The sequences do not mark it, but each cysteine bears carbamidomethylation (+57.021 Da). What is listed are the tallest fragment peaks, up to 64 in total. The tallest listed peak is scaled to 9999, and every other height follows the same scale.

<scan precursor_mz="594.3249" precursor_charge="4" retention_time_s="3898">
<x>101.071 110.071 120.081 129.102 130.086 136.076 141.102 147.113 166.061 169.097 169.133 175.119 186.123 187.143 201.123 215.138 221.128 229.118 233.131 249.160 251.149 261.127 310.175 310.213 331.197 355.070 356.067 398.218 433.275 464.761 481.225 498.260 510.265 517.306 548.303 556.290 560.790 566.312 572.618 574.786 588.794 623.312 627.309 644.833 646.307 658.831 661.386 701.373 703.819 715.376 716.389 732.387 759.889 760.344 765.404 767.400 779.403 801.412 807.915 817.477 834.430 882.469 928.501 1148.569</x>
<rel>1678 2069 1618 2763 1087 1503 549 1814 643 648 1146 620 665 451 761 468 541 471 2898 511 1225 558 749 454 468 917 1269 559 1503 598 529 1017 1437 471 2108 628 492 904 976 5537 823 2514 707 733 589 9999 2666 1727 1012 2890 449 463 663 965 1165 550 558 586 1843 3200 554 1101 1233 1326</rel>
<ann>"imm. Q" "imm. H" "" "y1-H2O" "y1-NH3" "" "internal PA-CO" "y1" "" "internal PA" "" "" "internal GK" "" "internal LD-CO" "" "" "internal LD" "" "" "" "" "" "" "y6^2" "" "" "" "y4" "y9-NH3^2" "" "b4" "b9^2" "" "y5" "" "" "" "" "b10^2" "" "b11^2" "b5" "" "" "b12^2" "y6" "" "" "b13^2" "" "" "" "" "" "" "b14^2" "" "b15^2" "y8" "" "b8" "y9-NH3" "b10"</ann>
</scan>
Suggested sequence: [+27.9949]-RLEAELAAHEPAIQGVLDTGKK [fairly confident, 85%]
Modified residues: formylation on the N-terminus; Intensity explained: 64%; Cleavages seen: 14 of 21; Precursor neutral mass: 2373.270 Da

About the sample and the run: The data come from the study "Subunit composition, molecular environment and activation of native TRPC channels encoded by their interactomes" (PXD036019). Species in the dataset: Mus musculus and Rattus norvegicus. The sample: material: brain plasma membrane-enriched fraction; genotype: TRPC1 knockout; treatment: affinity purification with anti-TRPC1 antibodies (1A+1B); extract: solubilised in ComplexioLyte CL-91. Digestion: trypsin.